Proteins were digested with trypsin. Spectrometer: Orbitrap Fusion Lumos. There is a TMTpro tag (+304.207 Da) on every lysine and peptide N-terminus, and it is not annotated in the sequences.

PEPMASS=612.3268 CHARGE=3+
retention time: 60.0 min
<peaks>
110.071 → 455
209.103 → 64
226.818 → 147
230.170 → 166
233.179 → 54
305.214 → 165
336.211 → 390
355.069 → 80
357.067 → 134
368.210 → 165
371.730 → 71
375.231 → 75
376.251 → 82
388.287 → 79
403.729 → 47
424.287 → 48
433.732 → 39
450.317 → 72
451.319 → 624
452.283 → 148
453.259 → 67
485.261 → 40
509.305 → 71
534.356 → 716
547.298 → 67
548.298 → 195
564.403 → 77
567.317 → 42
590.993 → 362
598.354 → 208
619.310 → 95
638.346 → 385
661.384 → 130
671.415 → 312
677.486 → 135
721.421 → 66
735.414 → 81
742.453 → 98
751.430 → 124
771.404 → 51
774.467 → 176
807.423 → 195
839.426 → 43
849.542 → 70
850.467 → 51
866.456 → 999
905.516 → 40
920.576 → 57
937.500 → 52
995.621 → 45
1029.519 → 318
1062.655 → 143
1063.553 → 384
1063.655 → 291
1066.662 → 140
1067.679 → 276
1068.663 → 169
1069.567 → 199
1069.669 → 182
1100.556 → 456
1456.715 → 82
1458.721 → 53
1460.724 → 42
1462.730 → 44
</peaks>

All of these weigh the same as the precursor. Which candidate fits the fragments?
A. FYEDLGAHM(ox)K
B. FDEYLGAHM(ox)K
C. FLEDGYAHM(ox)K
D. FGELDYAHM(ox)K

Candidate D: FGELDYAHM(ox)K. Series b and y, matched ions: 9 for A, 10 for B, 11 for C and 14 for D.

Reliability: 99%
Identified fragments: b5+ at 866.46; y2-CH4SO+ at 534.36; y1+ at 451.32; b7+ at 1100.56; immonium H at 110.07; y3-CH4SO++ at 336.21; b3+ at 638.35; prec-CH4SO+++ at 590.99; b6+ at 1029.52; y3-CH4SO+ at 671.42; y2+ at 598.35; intact tag at 305.21; y3++ at 368.21; b1+ at 452.28; b4+ at 751.43; y4-CH4SO+ at 742.45; b8++ at 619.31; y3+ at 735.41; y4-CH4SO++ at 371.73; b2+ at 509.31; y5-CH4SO++ at 453.26; a1+ at 424.29; y4++ at 403.73; y5-CH4SO+ at 905.52; y5++ at 485.26